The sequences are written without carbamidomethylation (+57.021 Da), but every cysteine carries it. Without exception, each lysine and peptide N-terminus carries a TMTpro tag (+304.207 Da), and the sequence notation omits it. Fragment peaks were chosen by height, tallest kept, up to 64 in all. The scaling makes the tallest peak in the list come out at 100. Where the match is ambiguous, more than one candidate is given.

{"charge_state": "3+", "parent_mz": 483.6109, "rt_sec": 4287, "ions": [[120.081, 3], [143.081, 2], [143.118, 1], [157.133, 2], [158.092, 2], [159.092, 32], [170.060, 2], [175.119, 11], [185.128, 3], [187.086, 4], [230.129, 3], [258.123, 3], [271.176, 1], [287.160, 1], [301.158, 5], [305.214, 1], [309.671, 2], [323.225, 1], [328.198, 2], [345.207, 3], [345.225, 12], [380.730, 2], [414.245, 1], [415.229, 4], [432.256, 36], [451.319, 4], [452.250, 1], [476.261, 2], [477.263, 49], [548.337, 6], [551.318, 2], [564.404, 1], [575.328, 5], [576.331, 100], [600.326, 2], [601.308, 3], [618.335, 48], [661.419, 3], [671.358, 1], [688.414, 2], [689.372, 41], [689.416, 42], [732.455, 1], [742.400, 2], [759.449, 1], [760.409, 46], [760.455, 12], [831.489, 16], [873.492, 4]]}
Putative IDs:
* GDVLAAWSGIR - 0.99
Molecular formula: C59[13C]7H106N16[15N]2O18; Calculated mass: 1447.8108 Da; Precursor mass error: +0.0 ppm; Matched intensity: 93%; Bond coverage: 8 of 10; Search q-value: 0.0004; Taxon: Mus musculus; Stretches of unproven order: G1-D2, G9-I10
Assignments: internal AA (143.081), internal LA-CO (157.133), y1-NH3 (158.092), Imm-W (159.092), y1 (175.119), internal LA (185.128), internal AW-CO (230.129), internal AW (258.123), y2-NH3 (271.176), y5-NH3(2+) (301.158), tag ion (305.214), y5(2+) (309.671), y3-NH3 (328.198), y3 (345.225), y4-H2O (414.245), y4-NH3 (415.229), y4 (432.256), b2 (477.263), a3 (548.337), b3 (576.331), y5-H2O (600.326), y5-NH3 (601.308), y5 (618.335), a4 (661.419), y6-H2O (671.358), y6 (689.372), b4 (689.416), a5 (732.455), y7-H2O (742.400), y7 (760.409), b5 (760.455), b6 (831.489), y8 (873.492)

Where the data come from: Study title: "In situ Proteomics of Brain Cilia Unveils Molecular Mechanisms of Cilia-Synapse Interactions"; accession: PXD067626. Species: Mus musculus. Sample details: extract: streptavidin-enriched biotinylated proteins; fraction: fraction 10. The proteins were cleaved with trypsin. Peptide fragmentation: HCD.